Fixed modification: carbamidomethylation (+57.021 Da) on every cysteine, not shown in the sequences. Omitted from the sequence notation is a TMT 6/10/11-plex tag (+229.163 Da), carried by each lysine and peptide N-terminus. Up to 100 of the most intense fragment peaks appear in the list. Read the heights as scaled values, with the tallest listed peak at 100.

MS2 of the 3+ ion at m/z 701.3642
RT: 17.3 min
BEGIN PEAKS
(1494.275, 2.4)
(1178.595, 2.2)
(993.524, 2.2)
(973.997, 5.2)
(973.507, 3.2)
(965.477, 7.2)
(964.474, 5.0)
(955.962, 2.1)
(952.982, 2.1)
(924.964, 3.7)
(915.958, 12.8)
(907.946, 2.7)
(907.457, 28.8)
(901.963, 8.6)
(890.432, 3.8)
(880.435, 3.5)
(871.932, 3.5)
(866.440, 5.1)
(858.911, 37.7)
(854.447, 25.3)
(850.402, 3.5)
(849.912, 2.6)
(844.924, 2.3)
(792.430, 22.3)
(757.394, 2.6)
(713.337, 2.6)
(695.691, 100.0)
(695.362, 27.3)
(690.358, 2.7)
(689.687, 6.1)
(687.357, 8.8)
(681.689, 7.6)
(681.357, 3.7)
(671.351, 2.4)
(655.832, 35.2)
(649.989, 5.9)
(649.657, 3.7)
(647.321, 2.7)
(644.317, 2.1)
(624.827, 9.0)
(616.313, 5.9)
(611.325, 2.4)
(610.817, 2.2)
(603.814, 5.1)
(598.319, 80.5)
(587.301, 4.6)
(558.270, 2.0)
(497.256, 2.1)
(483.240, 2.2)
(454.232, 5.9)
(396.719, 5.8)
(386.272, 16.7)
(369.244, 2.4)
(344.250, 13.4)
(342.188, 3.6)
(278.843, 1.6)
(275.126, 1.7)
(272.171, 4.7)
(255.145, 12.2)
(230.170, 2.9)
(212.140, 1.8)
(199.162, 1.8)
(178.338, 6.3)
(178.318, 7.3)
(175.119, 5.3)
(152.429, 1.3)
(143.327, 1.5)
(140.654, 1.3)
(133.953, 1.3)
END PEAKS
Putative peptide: RPGHDDGQRPSGGAAAAPR
Match confidence: very high, 99%
Mass error: -1.0 ppm
Cleavages seen: 10 of 18
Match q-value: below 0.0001
Residues whose order the peaks leave open: P2-D5, Q8-R9, S11-A15
Explained peaks:
precursor-NH3³⁺ 695.691
y13²⁺ 598.319
y18²⁺ 858.911
y14²⁺ 655.832
b6 907.457
precursor-H2O³⁺ 695.362
y10 854.447
b5 792.430
b1 386.272
b17²⁺ 915.958
y2-NH3 255.145
b9²⁺ 624.827
b9-NH3²⁺ 616.313
b6²⁺ 454.232
b5²⁺ 396.719
y1 175.119
b7 964.474
y2 272.171
b6-NH3 890.432
int. GQR 342.188
b16²⁺ 880.435
b16-NH3²⁺ 871.932
y18-NH3²⁺ 850.402
cleaved tag 230.170
y14-NH3²⁺ 647.321
y18-H2O²⁺ 849.912
y9 757.394
b15²⁺ 844.924
y13-NH3 1178.595
y11-NH3 993.524

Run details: Sample from Homo sapiens. The sample: material: cultured cells. The digest was prepared with trypsin. Fragmentation: HCD; instrument: Orbitrap Fusion Lumos.